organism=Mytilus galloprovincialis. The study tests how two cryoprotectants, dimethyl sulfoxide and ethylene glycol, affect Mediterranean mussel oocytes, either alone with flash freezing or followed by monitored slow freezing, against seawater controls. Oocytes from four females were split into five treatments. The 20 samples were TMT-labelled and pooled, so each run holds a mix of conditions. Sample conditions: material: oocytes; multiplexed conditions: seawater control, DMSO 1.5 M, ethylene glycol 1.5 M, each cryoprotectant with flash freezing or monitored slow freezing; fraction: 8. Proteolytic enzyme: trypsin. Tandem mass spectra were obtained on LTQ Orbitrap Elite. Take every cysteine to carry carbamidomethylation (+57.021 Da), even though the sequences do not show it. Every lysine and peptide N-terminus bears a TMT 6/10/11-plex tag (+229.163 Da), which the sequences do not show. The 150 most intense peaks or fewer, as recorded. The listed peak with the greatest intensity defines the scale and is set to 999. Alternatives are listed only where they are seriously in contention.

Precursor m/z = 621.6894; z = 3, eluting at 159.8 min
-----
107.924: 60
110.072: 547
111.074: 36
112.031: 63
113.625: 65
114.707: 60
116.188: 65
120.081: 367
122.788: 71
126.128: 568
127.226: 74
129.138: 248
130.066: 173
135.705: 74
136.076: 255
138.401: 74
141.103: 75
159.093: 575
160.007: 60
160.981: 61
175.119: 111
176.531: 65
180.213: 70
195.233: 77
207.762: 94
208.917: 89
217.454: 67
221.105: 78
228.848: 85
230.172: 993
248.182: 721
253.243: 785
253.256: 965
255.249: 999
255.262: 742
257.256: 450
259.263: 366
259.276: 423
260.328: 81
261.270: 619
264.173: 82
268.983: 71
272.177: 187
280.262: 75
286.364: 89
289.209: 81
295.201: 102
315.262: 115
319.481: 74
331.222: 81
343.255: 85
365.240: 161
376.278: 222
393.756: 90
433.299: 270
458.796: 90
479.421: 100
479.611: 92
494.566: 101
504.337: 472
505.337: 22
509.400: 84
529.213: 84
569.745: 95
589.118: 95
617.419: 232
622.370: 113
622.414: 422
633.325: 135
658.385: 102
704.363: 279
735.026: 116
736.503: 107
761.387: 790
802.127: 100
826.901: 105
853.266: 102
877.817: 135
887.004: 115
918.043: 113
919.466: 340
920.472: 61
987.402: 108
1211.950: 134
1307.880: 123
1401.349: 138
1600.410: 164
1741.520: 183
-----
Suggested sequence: TCAAAGWIWIAGK (prob. 99%)
Mods: only the fixed ones | Molecular formula: C81[13C]8H137N19[15N]2O20S | Monoisotopic mass: 1862.0279 Da | Matched intensity: 27% | Bond coverage: 9 of 12 | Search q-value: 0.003 | Source protein: Glutathione S-transferase 3, mitochondrial (MGAL_10B073118, A0A8B6FZP1) | Protein's organism: Mytilus galloprovincialis
Peak labels: reporter ion = 126.128, reporter ion = 129.138, Imm-W = 159.093, intact tag = 230.172, b1 = 331.222, y1 = 376.278, y2 = 433.299, y6^2 = 458.796, y3 = 504.337, y3 isotope = 505.337, y4 = 617.419, b4 = 633.325, b5 = 704.363, b6 = 761.387